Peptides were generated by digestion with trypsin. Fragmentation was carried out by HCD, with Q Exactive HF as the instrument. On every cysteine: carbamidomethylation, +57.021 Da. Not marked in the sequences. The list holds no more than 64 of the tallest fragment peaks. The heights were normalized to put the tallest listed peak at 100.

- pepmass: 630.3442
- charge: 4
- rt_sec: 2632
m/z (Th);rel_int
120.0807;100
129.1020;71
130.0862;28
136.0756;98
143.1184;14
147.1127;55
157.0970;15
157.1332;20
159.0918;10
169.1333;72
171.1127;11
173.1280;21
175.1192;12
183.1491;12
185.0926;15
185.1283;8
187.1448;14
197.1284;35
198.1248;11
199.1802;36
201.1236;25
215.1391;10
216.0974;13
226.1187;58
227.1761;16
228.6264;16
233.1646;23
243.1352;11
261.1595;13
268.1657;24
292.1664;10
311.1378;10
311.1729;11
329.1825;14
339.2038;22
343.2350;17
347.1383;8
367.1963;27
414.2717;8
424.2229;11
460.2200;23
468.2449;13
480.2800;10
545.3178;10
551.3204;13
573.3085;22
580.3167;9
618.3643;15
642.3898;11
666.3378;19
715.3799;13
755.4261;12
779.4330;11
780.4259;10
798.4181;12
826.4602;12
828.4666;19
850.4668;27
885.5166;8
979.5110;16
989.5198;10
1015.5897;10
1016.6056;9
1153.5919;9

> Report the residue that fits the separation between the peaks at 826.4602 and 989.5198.
The spacing of 163.0596 matches tyrosine (Y), whose residue mass is 163.0633.

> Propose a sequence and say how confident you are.
* YKFYIILSPVAAYYAHGFAPVK (prob. 99%)

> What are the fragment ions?
120.0807  imm F
136.0756  imm Y
129.1020  y1-H2O
147.1127  y1
130.0862  y1-NH3
268.1657  internal PVA
339.2038  internal PVAA
828.4666  b6
343.2350  y3
979.5110  b17++
618.3643  y6
715.3799  b5
826.4602  y8
755.4261  y7
424.2229  internal FYI
989.5198  y9
292.1664  b2
414.2717  y4
Another precursor seems to contribute: LSQMLPQLEALDAIGYK/3 at m/z 630.67, with b2 201.1236, b3 329.1825, y3 367.1963, b4 460.2200, y4 480.2800, y5 551.3204, b5 573.3085, y7 779.4330, b7 798.4181, y8 850.4668